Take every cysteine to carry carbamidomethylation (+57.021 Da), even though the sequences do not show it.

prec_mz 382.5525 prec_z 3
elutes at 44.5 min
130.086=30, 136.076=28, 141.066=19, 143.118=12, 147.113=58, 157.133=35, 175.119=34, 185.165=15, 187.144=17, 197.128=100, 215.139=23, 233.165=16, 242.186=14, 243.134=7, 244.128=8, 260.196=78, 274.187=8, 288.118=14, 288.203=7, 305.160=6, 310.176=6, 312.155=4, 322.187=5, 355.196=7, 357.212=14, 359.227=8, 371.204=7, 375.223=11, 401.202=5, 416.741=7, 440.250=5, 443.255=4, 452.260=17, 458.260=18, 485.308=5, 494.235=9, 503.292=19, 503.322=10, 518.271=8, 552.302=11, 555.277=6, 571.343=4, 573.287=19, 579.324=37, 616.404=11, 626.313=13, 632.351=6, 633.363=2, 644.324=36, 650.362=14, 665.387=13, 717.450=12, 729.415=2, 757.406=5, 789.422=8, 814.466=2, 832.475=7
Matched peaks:
- 130.086: y1-NH3
- 147.113: y1
- 215.139: a2
- 242.186: y2-H2O
- 243.134: b2
- 260.196: y2
- 288.118: int. AN(deam)T
- 357.212: y3-H2O
- 359.227: y6++
- 375.223: y3
- 401.202: int. LAN(deam)T
- 416.741: y7++
- 443.255: y8-H2O++
- 452.260: y8++
- 458.260: int. N(deam)TIK
- 485.308: y4-H2O
- 503.322: y4
- 616.404: y5
- 717.450: y6
- 814.466: y7-H2O
- 832.475: y7
Best match: ELAN(deam)TIKN(deam)IK
Est. probability: 0.99
Competing matches: none found
Modified residues: deamidation on N4 and deamidation on N8
Chemical formula: C50H88N12O18
Error: +1.5 ppm
Organism: Homo sapiens
Measured neutral mass: 1144.636 Da

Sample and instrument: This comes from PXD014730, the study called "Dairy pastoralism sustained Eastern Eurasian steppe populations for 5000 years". Biological source: Homo sapiens. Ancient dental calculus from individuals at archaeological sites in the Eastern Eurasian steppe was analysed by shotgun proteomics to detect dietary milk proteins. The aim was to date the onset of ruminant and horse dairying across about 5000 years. Experimental condition: material: dental calculus; extract: demineralized, SP3 protein extraction. The proteins were cleaved with trypsin. The mass spectrometer was Q Exactive.